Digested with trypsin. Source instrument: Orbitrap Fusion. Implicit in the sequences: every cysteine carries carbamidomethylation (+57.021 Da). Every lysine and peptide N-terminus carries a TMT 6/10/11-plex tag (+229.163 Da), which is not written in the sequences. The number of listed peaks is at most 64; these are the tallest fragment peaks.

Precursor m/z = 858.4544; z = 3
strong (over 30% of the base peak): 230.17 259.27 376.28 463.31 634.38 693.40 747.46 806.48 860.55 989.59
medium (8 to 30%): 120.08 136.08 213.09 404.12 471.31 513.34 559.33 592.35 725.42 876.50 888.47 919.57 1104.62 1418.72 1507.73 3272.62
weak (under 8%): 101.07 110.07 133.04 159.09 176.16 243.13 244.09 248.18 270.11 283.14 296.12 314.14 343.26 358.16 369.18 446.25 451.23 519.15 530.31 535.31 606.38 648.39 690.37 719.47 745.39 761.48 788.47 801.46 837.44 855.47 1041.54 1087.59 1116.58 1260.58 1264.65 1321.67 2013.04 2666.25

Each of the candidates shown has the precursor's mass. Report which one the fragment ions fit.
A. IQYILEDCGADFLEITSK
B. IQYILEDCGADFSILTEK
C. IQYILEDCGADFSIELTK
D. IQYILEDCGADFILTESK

Candidate D, IQYILEDCGADFILTESK.

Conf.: near certain, 99%
Marked peaks:
747.46: b4
860.55: b5
230.17: intact tag
463.31: y2
634.38: b3
376.28: y1
693.40: y4
806.48: y5
989.59: b6
120.08: imm(F)
1104.62: b7
592.35: y3
471.31: b2
1507.73: b11
136.08: imm(Y)
404.12: int. DCGA
919.57: y6
343.26: b1
719.47: a4
788.47: y5-H2O
606.38: a3
243.13: int. LE
1087.59: b7-NH3
101.07: imm(Q)
358.16: int. LED
1321.67: b9
244.09: int. GAD
1264.65: b8
133.04: imm(C(cam))